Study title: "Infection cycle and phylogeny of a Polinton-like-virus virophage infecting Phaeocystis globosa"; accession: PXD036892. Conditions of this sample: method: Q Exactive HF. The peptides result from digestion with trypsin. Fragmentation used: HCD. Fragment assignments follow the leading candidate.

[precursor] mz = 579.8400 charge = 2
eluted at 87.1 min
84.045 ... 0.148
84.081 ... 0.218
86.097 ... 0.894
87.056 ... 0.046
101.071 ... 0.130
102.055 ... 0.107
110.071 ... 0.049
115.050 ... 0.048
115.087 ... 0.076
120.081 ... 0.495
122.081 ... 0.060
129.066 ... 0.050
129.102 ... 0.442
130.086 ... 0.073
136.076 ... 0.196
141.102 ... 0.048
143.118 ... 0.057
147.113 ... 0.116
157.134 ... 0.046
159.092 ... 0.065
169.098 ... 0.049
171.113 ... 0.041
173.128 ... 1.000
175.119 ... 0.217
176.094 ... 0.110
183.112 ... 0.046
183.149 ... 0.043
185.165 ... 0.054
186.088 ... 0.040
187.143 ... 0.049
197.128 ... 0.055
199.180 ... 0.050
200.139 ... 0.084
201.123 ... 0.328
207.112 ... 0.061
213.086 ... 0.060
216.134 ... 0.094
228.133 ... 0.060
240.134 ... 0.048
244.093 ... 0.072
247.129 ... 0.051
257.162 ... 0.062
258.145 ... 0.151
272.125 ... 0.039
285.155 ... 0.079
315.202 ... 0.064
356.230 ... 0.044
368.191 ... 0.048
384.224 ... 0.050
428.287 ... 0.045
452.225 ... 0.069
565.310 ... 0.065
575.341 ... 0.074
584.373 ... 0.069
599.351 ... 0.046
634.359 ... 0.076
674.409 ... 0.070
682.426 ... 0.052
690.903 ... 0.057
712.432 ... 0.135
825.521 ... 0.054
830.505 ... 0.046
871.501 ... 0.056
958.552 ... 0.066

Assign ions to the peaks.
84.081 (K-17 immonium); 86.097 (L/I immonium); 173.128 (a2); 183.112 (b2-18); 186.088 (GAG internal); 201.123 (b2); 228.133 (VGA internal); 240.134 (b3-18); 247.129 (y2); 258.145 (b3); 285.155 (VGAG internal); 315.202 (VSK internal); 368.191 (b5-18); 428.287 (VSKI internal); 575.341 (y5); 674.409 (y6); 830.505 (y8); 958.552 (y10)

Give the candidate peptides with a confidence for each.
TVGAGVVSKILD
Confidence: high, 99%

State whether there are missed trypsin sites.
The number of missed sites is 1: after K9.

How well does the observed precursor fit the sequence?
The calculated value is m/z 579.8401, and the resulting error is -0.1 ppm.

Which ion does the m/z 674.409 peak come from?
The ion observed at m/z 674.409 is y6. It represents the last 6 residues (VSKILD), charge 1+.

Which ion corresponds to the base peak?
The peak at m/z 173.128 comes from a2, that is, the first 2 residues (TV), charge 1+, minus CO.